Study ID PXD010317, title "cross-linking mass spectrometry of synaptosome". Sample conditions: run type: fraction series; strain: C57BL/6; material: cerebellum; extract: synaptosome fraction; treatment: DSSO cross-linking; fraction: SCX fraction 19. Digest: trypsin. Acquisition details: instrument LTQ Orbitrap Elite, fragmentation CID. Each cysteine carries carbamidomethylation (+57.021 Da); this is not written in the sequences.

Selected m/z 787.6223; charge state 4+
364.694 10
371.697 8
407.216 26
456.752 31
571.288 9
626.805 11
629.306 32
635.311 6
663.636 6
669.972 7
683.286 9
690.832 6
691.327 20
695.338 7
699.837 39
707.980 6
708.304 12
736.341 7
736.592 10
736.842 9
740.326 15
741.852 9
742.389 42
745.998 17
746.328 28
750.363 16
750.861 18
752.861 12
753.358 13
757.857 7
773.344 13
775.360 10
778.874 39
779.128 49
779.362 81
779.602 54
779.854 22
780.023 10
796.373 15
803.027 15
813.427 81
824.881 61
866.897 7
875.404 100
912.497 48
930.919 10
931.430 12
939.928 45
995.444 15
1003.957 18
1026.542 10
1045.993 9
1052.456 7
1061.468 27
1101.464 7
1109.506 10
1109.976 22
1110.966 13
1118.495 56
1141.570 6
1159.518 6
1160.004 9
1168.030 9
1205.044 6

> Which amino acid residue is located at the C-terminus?
Residue: arginine (R).

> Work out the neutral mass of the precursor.
3146.460 Da, calculated as (m/z − 1.00728) × 4.

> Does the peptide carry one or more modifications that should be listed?
The answer is no.

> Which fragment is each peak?
364.694 [y6^2+], 695.338 [y11^2+], 752.861 [y12^2+ +D], 796.373 [y13^2+ +S], 824.881 [y14^2+ +G], 875.404 [y15^2+ +T], 939.928 [y16^2+ +E], 1003.957 [y17^2+ +Q], 1061.468 [y18^2+ +D], 707.980 [y18^3+], 1118.495 [y19^2+ +N], 745.998 [y19^3+], 1168.030 [y20^2+ +V], 753.358 [y26^4+], 629.306 [b5], 742.389 [b6 +L], 371.697 [b6^2+], 813.427 [b7 +A], 407.216 [b7^2+], 912.497 [b8 +V], 456.752 [b8^2+], 1026.542 [b9 +N], 1141.570 [b10 +D], 571.288 [b10^2+], 635.311 [b11^2+ +Q], 699.837 [b12^2+ +E], 750.363 [b13^2+ +T], 778.874 [b14^2+ +G], 866.897 [y15-17^2+], 930.919 [y16-18^2+], 995.444 [y17-17^2+], 1109.976 [y19-17^2+], 1159.518 [y20-17^2+], 626.805 [b11-17^2+], 690.832 [b12-18^2+], 691.327 [b12-17^2+], 741.852 [b13-17^2+], 1052.456 [b19-17^2+], 746.328 [y19^3+ 13C], 750.861 [b13^2+ 13C]

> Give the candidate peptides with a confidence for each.
HQSYILAVNDQETGSDTTCWLPNDARR
Estimated confidence: high